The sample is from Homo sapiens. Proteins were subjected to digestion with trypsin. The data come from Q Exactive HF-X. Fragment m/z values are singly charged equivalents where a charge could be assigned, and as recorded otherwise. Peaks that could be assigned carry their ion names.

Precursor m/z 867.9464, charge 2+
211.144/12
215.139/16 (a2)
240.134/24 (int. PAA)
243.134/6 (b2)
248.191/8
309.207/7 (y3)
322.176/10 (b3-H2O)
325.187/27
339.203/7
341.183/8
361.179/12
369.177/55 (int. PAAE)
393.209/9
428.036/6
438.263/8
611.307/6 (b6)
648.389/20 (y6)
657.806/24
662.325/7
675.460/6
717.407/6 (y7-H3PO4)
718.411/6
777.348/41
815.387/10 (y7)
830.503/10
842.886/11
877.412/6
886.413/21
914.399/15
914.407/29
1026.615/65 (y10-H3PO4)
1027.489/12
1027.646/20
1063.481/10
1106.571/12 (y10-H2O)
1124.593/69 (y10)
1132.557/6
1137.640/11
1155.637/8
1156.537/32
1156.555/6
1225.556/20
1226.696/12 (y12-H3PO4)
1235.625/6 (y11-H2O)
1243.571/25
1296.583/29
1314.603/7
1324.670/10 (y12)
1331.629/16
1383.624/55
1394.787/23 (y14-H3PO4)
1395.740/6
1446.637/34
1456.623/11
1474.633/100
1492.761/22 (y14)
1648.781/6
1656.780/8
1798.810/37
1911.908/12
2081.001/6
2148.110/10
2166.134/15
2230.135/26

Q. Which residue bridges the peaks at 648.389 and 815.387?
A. Gap 166.998: serine (S) with phosphorylation, residue mass 166.998.

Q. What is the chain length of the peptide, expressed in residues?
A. Peptide length = 16 residues.

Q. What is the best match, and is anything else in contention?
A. ELPAAEPVLS(ph)PLEGTK(+4)
Match probability: 99%

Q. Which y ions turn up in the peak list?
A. y3, y6, y7, y10, y12 and y14.

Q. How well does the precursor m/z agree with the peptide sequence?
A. Calculated m/z: 867.9468; error: -0.5 ppm.

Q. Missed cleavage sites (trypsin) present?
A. No.

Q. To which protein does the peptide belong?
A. Polymerase delta-interacting protein 3 (POLDIP3, Q9BY77), residues 266 to 281.